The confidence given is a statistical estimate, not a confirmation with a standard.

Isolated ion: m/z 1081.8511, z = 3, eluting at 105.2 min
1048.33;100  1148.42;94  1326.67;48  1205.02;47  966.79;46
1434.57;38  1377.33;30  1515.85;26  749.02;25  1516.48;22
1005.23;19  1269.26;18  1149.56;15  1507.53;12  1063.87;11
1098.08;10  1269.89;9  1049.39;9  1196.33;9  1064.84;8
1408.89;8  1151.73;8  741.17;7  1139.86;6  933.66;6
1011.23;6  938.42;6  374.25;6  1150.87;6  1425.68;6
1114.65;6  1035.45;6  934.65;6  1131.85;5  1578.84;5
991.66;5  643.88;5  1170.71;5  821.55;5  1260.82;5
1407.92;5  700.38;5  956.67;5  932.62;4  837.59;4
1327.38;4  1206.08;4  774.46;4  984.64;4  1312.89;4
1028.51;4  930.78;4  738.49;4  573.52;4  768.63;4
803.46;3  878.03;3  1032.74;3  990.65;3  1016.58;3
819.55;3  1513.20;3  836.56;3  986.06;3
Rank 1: VNYDTNEITVYGNTYPLK[Label:13C(6)15N(2)]DTC[Carbamidomethyl]FQTVNR[Label:13C(6)15N(4)]
Estimated confidence: 99%
Modifications: a heavy SILAC label on K18, carbamidomethylation on C21 and a heavy SILAC label on R27
Calculated monoisotopic mass: 3242.5309 Da
Explained intensity: 55%
Backbone bonds with an ion: 12 of 26
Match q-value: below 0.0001
Taxon: Staphylococcus aureus
Observed mass: 3242.531 Da
Order taken from the database: V1-N2, D4-N6, T9-V10, G12-Y15, K18-D19, T20-C21, F22-R27
Ions assigned:
1048.33;100[y17++]  1148.42;94[y19++]  1326.67;48[?]  1205.02;47[y20++]  966.79;46[y16++]
1434.57;38[y24++]  1377.33;30[?]  1515.85;26[y25++]  749.02;25[y12++]  1516.48;22[?]
1005.23;19[y25-H2O+++ or y25-NH3+++]  1269.26;18[y21++]  1149.56;15[?]  1507.53;12[y25-NH3++]  1063.87;11[?]
1098.08;10[?]  1269.89;9[?]  1049.39;9[?]  1196.33;9[?]  1064.84;8[?]
1408.89;8[?]  1151.73;8[?]  741.17;7[?]  1139.86;6[?]  933.66;6[?]
1011.23;6[?]  938.42;6[?]  374.25;6[?]  1150.87;6[?]  1425.68;6[?]
1114.65;6[?]  1035.45;6[y8]  934.65;6[?]  1131.85;5[?]  1578.84;5[?]
991.66;5[?]  643.88;5[y10++]  1170.71;5[?]  821.55;5[?]  1260.82;5[?]
1407.92;5[?]  700.38;5[y11++]  956.67;5[?]  932.62;4[?]  837.59;4[?]
1327.38;4[?]  1206.08;4[?]  774.46;4[y6]  984.64;4[?]  1312.89;4[?]
1028.51;4[?]  930.78;4[?]  738.49;4[?]  573.52;4[?]  768.63;4[?]
803.46;3[?]  878.03;3[?]  1032.74;3[?]  990.65;3[?]  1016.58;3[?]
819.55;3[?]  1513.20;3[?]  836.56;3[?]  986.06;3[?]

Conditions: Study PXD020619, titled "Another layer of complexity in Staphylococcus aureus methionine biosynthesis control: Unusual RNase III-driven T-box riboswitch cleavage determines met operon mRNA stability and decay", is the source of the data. Sample origin: Staphylococcus aureus subsp. aureus str. Newman. Peptides were produced with trypsin as the protease. Fragmentation used: CID. Fragments were measured at unit resolution, so match them within 0.5 m/z.